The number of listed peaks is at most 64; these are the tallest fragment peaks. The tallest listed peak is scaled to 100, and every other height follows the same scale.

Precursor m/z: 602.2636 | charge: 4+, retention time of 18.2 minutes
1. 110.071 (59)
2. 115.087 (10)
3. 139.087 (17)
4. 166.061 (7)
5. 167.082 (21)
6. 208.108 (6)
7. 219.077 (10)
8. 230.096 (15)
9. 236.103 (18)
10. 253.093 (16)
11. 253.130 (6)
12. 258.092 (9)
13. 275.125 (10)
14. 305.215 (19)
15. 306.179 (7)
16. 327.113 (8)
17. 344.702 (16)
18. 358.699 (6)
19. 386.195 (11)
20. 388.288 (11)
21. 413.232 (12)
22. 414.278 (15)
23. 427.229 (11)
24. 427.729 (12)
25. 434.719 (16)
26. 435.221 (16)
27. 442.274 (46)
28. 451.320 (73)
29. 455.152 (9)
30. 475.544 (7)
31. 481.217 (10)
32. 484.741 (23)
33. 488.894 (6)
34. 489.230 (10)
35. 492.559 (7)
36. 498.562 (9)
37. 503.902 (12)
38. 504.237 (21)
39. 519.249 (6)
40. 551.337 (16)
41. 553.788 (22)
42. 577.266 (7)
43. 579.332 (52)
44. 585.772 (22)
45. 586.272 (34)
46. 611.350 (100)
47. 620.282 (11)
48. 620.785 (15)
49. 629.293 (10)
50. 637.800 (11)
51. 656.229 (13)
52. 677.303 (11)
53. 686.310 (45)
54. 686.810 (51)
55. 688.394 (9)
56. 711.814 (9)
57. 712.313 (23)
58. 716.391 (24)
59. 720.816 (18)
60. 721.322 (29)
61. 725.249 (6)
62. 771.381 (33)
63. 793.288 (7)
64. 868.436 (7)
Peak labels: [(451.320, "y(1)"), (611.350, "y(2)"), (306.179, "y(2)^2"), (771.381, "y(3)"), (386.195, "y(3)^2"), (868.436, "y(4)"), (434.719, "y(4)^2"), (442.274, "b(1)"), (579.332, "b(2)"), (716.391, "b(3)"), (358.699, "b(3)^2"), (427.229, "b(4)^2"), (484.741, "b(5)^2"), (585.772, "b(7)^2"), (629.293, "b(8)^2"), (686.310, "b(9)^2"), (519.249, "b(6)-H2O^2"), (620.282, "b(8)-H2O^2"), (677.303, "b(9)-H2O^2"), (720.816, "b(10)-H3PO4^2"), (414.278, "a(1)"), (551.337, "a(2)"), (688.394, "a(3)"), (230.096, "int PC(+57.02)-CO"), (253.093, "int HD"), (258.092, "int PC(+57.02)"), (275.125, "int HH"), (455.152, "int HDSD"), (110.071, "Imm-H"), (305.215, "intact tag"), (427.729, "b(4)^2 iso1"), (435.221, "y(4)^2 iso1"), (620.785, "b(8)-H2O^2 iso1"), (686.810, "b(9)^2 iso1"), (721.322, "b(10)-H3PO4^2 iso1")]
Candidates, best first: {"(+304.21)-HHHHDSDSNS(+79.97)PC(+57.02)C(+57.02)K(+304.21)": 0.50, "(+304.21)-HHHHDSDS(+79.97)NSPC(+57.02)C(+57.02)K(+304.21)": 0.35, "(+304.21)-HHHHDS(+79.97)DSNSPC(+57.02)C(+57.02)K(+304.21)": 0.10}
Source protein: Multiple myeloma tumor-associated protein 2 (MMTAG2, Q9BU76)

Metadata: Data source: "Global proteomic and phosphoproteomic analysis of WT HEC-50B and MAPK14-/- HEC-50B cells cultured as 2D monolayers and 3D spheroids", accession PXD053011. The sample under study is from Homo sapiens. The sample: strain: HEC-50B; material: cells; time: 12 days culture; extract: phosphopeptides (Fe-NTA enrichment); mixed conditions: wild type and MAPK14 knockout, 2D monolayer and 3D spheroid; fraction: 4. Digestion protease: trypsin. Note that the data were acquired on Orbitrap Exploris 480 with HCD fragmentation.